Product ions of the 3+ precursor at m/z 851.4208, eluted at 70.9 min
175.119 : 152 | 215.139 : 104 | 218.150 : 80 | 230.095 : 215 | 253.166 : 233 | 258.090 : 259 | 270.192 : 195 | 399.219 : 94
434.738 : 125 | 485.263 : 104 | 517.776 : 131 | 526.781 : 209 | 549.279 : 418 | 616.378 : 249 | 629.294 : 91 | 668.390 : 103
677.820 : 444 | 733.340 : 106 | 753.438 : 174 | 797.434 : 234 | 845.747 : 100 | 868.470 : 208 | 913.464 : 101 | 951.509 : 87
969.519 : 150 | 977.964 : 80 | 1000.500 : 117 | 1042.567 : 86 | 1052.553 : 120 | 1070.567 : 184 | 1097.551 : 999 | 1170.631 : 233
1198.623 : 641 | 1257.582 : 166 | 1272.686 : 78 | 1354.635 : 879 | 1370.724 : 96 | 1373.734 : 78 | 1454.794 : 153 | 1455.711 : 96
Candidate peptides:
  LRPGMIEATTQPC(cam)PSC(cam)HGTGLIR	firm
Modified residues: carbamidomethylation on C13 and carbamidomethylation on C16; Chemical formula: C106H178N34O33S3; Monoisotopic mass: 2551.2458 Da; Precursor error: -2.0 ppm; Intensity explained: 90%; Backbone bonds with an ion: 14 of 22; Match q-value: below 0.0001; Order not fixed by the main ion series: L1-R2, P3-I6, G18-I22
Annotated peaks:
175.119 : 152 (y1) | 215.139 : 104 (?) | 218.150 : 80 (?) | 230.095 : 215 (internal-PC(cam)-CO) | 253.166 : 233 (b2-NH3) | 258.090 : 259 (internal-PC(cam)) | 270.192 : 195 (b2) | 399.219 : 94 (b7^2)
434.738 : 125 (b8^2) | 485.263 : 104 (b9^2) | 517.776 : 131 (?) | 526.781 : 209 (b10-H2O^2) | 549.279 : 418 (y10^2) | 616.378 : 249 (y6) | 629.294 : 91 (y11^2) | 668.390 : 103 (b6)
677.820 : 444 (y12^2) | 733.340 : 106 (y13-NH3^2) | 753.438 : 174 (y7) | 797.434 : 234 (b7) | 845.747 : 100 (precursor-NH3^3) | 868.470 : 208 (b8) | 913.464 : 101 (y8) | 951.509 : 87 (b9-H2O)
969.519 : 150 (b9) | 977.964 : 80 (?) | 1000.500 : 117 (y9) | 1042.567 : 86 (a10) | 1052.553 : 120 (b10-H2O) | 1070.567 : 184 (b10) | 1097.551 : 999 (y10) | 1170.631 : 233 (a11)
1198.623 : 641 (b11) | 1257.582 : 166 (y11) | 1272.686 : 78 (?) | 1354.635 : 879 (y12) | 1370.724 : 96 (?) | 1373.734 : 78 (?) | 1454.794 : 153 (?) | 1455.711 : 96 (b13)

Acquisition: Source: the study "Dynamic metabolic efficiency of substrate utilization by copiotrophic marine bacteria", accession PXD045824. The study covers Alteromonas macleodii and Ruegeria pomeroyi DSS-3. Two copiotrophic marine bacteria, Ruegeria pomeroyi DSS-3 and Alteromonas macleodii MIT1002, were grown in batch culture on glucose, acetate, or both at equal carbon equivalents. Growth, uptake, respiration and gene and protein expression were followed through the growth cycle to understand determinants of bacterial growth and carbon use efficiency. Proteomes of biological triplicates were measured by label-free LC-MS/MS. Recorded for this sample: strain: DSS-3; material: cells; medium: glucose + acetate. The proteins underwent trypsin digestion. Source instrument: Orbitrap Fusion.